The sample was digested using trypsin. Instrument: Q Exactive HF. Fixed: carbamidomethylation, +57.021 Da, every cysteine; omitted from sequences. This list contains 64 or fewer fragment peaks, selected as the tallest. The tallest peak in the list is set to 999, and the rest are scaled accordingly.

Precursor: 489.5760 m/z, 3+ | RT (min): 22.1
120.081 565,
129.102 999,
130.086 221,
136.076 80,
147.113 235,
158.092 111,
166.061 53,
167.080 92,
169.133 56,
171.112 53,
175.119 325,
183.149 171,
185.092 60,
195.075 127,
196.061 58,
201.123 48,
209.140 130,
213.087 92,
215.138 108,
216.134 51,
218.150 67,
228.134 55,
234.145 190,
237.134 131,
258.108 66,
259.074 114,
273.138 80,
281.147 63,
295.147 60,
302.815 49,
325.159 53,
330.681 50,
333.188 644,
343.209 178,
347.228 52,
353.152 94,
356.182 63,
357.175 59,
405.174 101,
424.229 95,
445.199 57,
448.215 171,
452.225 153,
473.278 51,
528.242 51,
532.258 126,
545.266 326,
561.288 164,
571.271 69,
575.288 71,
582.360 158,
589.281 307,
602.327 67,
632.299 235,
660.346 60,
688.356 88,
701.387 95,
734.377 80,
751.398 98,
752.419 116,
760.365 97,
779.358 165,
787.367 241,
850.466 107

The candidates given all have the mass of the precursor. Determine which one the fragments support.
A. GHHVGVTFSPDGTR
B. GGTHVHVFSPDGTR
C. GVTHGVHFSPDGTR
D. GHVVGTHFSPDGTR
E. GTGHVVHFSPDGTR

GGTHVHVFSPDGTR, candidate B. The b and y ion matches total 8 for A, 12 for B, 9 for C, 8 for D and 10 for E.

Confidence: near certain
Annotation:
imm F: 120.081
y1-NH3+: 158.092
y1+: 175.119
y5++: 273.138
b6++: 295.147
a4+: 325.159
y3+: 333.188
b4+: 353.152
a5+: 424.229
y4+: 448.215
b5+: 452.225
y5-NH3+: 528.242
y5+: 545.266
a6+: 561.288
b6-H2O+: 571.271
b6+: 589.281
y6+: 632.299
b7+: 688.356
y7+: 779.358